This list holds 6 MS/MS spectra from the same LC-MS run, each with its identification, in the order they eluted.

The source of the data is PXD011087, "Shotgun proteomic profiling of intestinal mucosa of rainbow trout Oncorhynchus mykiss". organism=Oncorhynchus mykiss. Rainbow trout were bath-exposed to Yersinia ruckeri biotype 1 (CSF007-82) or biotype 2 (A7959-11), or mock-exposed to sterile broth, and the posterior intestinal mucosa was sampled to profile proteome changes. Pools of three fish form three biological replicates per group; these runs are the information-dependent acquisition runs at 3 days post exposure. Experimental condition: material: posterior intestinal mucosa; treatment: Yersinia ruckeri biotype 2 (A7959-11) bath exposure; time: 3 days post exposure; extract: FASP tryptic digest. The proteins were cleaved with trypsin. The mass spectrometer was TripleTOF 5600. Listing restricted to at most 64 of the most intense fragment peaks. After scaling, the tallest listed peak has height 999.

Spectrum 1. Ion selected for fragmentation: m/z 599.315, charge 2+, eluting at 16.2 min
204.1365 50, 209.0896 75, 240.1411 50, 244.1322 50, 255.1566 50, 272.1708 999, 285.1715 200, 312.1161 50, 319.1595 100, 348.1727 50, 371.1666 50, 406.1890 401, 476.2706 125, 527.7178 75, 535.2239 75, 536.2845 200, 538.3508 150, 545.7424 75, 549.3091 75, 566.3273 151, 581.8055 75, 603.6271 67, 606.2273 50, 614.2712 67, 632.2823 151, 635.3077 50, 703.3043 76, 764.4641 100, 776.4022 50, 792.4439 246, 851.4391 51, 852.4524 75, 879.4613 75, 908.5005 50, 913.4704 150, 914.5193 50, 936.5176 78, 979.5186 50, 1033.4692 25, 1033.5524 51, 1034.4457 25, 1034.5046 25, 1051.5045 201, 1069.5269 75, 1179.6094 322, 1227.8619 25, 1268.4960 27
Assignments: y4+ 406.19, b7+ 792.44, b10+ 1051.50, b2+ 285.17, b5+ 566.33, y6+ 632.28, y9+ 913.47, y3+ 319.16, y5+ 535.22, b5-NH3+ 549.31, b8+ 879.46, y6-H2O+ 614.27, y2-H2O+ 244.13, b10-NH3+ 1034.50
Putative peptide: QRPLAPESGDK
Match probability: 0.99

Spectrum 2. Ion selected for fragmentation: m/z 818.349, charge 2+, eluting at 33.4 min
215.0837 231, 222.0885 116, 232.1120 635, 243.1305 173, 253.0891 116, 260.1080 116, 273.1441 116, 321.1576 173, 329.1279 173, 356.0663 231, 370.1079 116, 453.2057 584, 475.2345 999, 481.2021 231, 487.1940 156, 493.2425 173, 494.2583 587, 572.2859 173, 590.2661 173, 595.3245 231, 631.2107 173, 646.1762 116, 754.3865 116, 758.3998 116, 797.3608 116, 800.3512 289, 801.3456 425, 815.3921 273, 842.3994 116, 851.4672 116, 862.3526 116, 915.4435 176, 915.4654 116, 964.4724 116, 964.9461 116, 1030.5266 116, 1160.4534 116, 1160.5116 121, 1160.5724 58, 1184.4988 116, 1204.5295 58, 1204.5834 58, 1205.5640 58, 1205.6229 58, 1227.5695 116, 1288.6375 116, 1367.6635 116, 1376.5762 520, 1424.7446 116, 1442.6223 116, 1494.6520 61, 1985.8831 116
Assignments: a2+ 232.11, y4+ 494.26, y12+ 1376.58, y7+ 815.39, b3-H2O+ 329.13, y10+ 1160.51, b2+ 260.11
Putative peptide: C(cam)VSEC(cam)NAGYTPSYK
Match probability: 0.90

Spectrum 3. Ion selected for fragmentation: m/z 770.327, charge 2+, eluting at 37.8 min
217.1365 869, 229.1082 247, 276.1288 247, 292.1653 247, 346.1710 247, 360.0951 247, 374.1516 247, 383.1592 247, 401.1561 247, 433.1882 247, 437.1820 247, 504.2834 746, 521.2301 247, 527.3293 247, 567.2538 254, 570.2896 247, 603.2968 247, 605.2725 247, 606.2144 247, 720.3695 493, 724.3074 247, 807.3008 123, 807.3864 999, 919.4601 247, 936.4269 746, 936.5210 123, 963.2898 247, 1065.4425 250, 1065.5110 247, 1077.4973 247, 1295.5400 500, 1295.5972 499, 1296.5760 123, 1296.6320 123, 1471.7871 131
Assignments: y7+ 807.39, a2+ 217.14, y8+ 936.43, y4+ 504.28, y11+ 1295.54
Putative peptide: MLDDEESTDSELR
Match probability: 0.90

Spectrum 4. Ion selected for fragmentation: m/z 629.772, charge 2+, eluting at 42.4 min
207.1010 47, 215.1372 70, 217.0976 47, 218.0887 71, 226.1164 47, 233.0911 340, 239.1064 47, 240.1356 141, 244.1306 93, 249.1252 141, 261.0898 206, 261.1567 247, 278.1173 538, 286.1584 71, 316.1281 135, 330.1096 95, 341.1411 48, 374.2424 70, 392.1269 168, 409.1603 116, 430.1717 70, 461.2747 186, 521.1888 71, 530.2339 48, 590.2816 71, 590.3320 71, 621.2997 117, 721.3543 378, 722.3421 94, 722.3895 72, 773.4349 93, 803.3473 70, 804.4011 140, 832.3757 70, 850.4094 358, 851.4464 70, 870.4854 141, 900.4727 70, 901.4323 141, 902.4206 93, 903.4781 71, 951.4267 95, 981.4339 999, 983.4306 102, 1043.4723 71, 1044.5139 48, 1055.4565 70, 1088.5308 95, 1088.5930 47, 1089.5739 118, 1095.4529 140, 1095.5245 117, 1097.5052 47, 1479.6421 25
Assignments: y8+ 981.43, b2+ 278.12, y6+ 721.35, y7+ 850.41, y2+ 261.16, b2-NH3+ 261.09, y4+ 461.27, b3-NH3+ 392.13, b3+ 409.16, y2-NH3+ 244.13, y3+ 374.24, y7-H2O+ 832.38
Putative peptide: YNMEMESLNK
Match probability: 0.99

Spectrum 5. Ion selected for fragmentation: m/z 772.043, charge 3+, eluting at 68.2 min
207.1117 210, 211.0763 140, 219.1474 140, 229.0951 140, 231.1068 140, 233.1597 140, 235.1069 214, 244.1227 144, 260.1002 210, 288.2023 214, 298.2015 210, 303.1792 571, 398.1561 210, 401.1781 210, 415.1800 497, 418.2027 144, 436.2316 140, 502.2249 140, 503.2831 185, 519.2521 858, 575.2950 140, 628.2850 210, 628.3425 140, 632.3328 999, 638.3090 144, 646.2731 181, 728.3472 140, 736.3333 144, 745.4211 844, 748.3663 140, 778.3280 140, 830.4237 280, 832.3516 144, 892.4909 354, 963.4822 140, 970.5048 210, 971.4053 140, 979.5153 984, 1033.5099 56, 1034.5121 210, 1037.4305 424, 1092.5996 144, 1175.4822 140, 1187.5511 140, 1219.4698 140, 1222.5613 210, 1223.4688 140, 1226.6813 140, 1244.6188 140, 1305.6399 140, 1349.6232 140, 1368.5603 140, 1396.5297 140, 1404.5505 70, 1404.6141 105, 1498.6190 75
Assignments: y5+ 632.33, y8+ 979.52, y4+ 519.25, y6+ 745.42, y2+ 303.18, internal PTTD 415.18, y7+ 892.49, internal SF 235.11, internal SF-CO 207.11, y3-NH3+ 401.18, y3+ 418.20, y9+ 1092.60, y4-NH3+ 502.22, b14-H2O+ 1404.61
Putative peptide: GKPTTDFESGSDLSFLLTDRQ
Match probability: 0.90

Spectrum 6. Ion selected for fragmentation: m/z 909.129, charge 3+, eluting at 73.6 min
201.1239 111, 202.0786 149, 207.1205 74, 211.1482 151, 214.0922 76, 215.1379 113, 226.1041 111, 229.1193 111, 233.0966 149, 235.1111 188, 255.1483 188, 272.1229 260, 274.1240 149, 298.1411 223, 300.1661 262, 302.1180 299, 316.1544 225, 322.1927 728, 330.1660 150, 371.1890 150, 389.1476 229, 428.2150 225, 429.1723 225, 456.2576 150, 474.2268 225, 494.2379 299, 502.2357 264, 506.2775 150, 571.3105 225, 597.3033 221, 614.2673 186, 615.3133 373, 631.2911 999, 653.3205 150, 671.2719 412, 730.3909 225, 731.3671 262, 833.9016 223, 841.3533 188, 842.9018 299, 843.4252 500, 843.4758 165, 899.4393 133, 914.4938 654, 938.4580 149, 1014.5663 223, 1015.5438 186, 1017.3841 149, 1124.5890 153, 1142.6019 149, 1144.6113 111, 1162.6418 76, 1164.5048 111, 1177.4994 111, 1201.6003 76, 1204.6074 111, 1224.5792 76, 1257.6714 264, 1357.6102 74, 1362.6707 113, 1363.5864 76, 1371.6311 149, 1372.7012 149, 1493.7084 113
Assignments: y5+ 631.29, y2+ 322.19, y8+ 914.49, internal PTNDNE 671.27, b5+ 615.31, y4+ 494.24, b4+ 502.24, internal SDW 389.15, b3+ 316.15, b3-H2O+ 298.14, y15-NH3++ 833.90, b5-H2O+ 597.30, y5-NH3+ 614.27, y10-H2O+ 1124.59, y10+ 1142.60, b2+ 201.12
Putative peptide: LSDWLLSNLPTNDNEVALVHGDFR
Match probability: 0.90